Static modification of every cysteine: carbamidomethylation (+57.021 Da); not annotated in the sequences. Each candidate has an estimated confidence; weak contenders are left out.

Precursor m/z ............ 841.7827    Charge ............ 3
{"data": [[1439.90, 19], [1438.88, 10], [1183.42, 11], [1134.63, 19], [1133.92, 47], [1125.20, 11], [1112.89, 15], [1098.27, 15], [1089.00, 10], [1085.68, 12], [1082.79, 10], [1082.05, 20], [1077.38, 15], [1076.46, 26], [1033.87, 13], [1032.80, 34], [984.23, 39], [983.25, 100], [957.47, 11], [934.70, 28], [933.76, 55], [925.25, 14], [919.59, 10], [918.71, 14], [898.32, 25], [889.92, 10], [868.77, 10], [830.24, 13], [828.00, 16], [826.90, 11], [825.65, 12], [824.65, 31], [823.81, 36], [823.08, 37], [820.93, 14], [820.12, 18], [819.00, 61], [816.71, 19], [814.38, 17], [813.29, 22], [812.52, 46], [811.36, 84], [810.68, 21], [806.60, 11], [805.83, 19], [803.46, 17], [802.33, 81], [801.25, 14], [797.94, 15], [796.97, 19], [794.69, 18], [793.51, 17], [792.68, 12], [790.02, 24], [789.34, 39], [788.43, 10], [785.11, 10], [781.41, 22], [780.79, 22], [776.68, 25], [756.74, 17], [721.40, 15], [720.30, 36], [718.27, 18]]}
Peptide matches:
#1 SAVDSVVADKLPFYLEEKGQLSK - very high
Modifications: none; Chemical formula: C114H183N27O37; Calculated mass: 2522.3268 Da; Share of listed intensity explained: 28%; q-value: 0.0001; Residues whose order the peaks leave open: S1-A2, D9-K10, P12-E16, E17-Q20, L21-K23
Peak identities: y12 2+ (720.30) | y13 2+ (776.68) | y7 (789.34) | y15 2+ (898.32) | y16 2+ (933.76) | y17 2+ (983.25) | y18 2+ (1032.80) | y19 2+ (1076.46) | b11 (1085.68) | b20 2+ (1089.00) | y20 2+ (1133.92) | y21 2+ (1183.42) | y12 (1438.88)

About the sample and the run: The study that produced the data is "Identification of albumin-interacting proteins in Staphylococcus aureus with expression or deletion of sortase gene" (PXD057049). In terms of species, the sample is from Staphylococcus aureus. Recorded for this sample: genotype: srtA deletion; treatment: albumin bait; extract: albumin pull-down. Cleavage enzyme: trypsin. MS/MS on LTQ Orbitrap Elite, fragmentation by CID. Low-resolution MS/MS; allow 0.5 m/z on fragment masses.